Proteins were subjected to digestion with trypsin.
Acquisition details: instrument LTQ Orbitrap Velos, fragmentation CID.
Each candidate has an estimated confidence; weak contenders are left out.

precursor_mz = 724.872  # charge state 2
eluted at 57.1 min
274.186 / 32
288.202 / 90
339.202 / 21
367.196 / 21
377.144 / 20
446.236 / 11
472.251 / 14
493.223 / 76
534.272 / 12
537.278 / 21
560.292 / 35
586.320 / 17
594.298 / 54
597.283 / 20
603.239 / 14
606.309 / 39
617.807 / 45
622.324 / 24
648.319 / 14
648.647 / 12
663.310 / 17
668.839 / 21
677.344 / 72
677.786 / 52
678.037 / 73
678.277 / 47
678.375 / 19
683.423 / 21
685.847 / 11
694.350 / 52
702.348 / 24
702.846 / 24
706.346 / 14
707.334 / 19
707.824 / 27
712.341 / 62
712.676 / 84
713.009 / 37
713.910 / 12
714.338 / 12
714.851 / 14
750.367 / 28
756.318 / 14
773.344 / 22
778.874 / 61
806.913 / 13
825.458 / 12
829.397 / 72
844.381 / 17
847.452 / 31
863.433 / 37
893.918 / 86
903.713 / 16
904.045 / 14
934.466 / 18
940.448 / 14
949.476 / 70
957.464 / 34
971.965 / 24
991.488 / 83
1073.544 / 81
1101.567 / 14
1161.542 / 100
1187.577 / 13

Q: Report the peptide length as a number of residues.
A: Its length is 13 residues.

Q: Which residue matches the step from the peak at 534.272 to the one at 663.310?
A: The gap is 129.038, which matches glutamate (E), residue mass 129.043.

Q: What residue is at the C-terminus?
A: Arginine, symbol R.

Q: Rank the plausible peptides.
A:
- TLDKGASLEMDLR (confidence 0.99)

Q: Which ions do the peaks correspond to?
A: 288.202 [y2] | 534.272 [y4] | 663.310 [y5] | 863.433 [y7] | 934.466 [y8] | 991.488 [y9] | 560.292 [y10++] | 617.807 [y11++] | 586.320 [b6] | 1161.542 [b11] | 1101.567 [y10-H2O]